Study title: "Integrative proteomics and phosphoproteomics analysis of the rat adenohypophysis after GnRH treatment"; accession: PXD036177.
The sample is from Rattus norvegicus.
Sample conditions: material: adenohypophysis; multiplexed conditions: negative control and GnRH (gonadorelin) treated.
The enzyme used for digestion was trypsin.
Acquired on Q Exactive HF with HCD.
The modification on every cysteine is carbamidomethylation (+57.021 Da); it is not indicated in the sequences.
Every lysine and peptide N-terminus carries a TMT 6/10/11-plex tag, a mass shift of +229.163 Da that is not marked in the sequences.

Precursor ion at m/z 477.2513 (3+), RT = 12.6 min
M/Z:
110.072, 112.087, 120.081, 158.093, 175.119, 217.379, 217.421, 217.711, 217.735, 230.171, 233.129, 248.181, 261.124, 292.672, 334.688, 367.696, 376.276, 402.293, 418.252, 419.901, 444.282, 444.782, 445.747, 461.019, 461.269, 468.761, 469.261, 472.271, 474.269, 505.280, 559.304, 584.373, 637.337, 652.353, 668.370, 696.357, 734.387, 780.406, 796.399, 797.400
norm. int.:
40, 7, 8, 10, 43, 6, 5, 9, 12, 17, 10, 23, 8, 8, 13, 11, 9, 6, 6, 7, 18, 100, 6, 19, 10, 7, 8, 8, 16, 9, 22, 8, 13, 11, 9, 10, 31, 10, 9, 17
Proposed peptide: QNSHPYLADR
Probability: 99%
Monoisotopic mass: 1428.7313 Da
Precursor mass error: +0.6 ppm
Backbone bonds with an ion: 6 of 9
Measured neutral mass: 1428.732 Da
Order not fixed by the main ion series: Q1-N2, L7-D9
Peak identities:
110.07 Imm-H
112.09 Imm-R-NH3
158.09 y1-NH3
175.12 y1
230.17 cleaved tag
367.70 y6++
444.28 a2
472.27 b2
474.27 y4
559.30 b3
637.34 y5
668.37 a4
696.36 b4
734.39 y6